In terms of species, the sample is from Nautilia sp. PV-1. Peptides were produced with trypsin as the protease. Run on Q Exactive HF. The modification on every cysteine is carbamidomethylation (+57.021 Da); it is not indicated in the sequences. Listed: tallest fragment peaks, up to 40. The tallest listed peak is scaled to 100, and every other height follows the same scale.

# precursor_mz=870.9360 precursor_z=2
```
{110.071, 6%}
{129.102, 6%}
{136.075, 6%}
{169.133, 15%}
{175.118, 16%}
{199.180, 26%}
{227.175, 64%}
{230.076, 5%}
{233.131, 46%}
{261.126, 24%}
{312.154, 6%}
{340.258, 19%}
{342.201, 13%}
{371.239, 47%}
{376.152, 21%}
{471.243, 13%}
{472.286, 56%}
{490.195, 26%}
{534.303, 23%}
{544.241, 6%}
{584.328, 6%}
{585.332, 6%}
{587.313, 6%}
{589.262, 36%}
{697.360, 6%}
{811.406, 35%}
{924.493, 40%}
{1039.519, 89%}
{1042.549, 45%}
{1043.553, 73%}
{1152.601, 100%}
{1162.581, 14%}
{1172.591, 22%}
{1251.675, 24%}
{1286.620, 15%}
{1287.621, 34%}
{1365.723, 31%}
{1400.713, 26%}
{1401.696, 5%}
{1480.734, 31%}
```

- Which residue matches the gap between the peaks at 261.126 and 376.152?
  Observed difference: 115.026. Matching residue: aspartate (D). Residue mass: 115.027.

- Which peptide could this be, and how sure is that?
  1. M(ox)LDNVIDLNYYPVR [99%]

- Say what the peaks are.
  136.075 = immonium Y, 175.118 = y1, 230.076 = int. DN, 233.131 = a2, 261.126 = b2, 312.154 = b3-CH4SO, 342.201 = int. IDL, 371.239 = y3, 376.152 = b3, 490.195 = b4, 534.303 = y4, 589.262 = b5, 697.360 = y5, 811.406 = y6, 924.493 = y7, 1039.519 = y8, 1152.601 = y9, 1251.675 = y10, 1365.723 = y11, 1480.734 = y12

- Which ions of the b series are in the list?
  b2, b3, b4 and b5.

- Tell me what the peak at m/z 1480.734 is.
  m/z 1480.734 is assigned as y12, that is, the last 12 residues (DNVIDLNYYPVR), charge 1+.